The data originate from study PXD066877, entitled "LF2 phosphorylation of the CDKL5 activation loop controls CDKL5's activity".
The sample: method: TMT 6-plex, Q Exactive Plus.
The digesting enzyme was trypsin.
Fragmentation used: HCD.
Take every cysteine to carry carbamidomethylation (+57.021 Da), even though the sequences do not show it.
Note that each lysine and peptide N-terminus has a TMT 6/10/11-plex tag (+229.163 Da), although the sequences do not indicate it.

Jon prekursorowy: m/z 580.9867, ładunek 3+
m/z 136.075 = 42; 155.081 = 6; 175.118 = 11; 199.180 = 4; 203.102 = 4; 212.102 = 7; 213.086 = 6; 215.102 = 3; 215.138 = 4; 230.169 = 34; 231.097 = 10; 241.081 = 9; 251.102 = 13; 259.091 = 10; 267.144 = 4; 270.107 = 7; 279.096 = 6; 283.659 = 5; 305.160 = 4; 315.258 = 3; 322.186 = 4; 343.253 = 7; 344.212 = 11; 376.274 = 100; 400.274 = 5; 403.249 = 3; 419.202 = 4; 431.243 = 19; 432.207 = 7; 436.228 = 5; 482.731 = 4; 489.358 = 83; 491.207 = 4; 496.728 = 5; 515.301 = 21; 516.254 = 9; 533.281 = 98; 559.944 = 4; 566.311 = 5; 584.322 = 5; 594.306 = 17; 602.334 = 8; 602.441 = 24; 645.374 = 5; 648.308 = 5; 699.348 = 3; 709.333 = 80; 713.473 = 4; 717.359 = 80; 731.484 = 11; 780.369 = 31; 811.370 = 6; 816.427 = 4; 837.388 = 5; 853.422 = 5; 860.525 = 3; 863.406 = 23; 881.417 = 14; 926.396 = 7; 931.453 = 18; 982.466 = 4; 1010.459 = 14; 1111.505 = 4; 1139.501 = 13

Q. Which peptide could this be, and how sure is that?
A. NSYDATEELIK [99%]

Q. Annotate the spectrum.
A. 136.075: imm(Y), 203.102: int TE-CO, 213.086: int TE-H2O, 230.169: cleaved tag, 231.097: int TE, 241.081: int EE-H2O, 251.102: int SY, 259.091: int EE, 279.096: int YD, 344.212: b1, 376.274: y1, 403.249: a2, 431.243: b2, 489.358: y2, 566.311: a3, 594.306: b3, 602.441: y3, 709.333: b4, 713.473: y4-H2O, 731.484: y4, 780.369: b5, 853.422: a6, 860.525: y5, 863.406: b6-H2O, 881.417: b6, 982.466: a7, 1010.459: b7, 1111.505: a8, 1139.501: b8